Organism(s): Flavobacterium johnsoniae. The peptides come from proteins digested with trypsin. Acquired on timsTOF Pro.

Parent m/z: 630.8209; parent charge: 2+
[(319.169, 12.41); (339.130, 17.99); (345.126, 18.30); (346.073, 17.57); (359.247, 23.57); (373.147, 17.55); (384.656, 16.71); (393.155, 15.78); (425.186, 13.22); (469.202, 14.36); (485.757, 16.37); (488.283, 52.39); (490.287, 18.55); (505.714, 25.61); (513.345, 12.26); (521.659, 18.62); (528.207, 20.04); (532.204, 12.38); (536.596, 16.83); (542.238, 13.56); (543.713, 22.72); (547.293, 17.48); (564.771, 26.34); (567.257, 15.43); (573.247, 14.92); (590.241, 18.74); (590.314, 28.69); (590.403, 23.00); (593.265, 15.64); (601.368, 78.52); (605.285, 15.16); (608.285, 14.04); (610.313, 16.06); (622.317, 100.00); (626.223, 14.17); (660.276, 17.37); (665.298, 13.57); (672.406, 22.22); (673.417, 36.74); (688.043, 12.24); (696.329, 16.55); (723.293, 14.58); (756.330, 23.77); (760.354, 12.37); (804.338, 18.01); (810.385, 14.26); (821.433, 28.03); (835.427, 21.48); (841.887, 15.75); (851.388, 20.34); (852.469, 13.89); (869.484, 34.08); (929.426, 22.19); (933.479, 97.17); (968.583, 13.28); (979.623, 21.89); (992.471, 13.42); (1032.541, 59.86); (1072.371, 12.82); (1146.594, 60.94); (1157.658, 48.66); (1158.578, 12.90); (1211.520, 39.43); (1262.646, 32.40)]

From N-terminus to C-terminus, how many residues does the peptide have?
Residues: 11.

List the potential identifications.
1. NNVNM[+15.9949]AIEIAR (confidence 99%)

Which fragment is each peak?
488.283 → y(4)
601.368 → y(5)
622.317 → precursor-NH3++
660.276 → b(6)
672.406 → y(6)
756.330 → b(7)-NH3
869.484 → y(8)-CH4SO
933.479 → y(8)
1032.541 → y(9)
1146.594 → y(10)

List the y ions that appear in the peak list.
y4, y5, y6, y8, y9 and y10.

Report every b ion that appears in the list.
b6.

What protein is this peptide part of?
glutaryl-CoA dehydrogenase (ETF) (SAMN05444388_101658, A0A1M5H1K0), residues 330 to 340.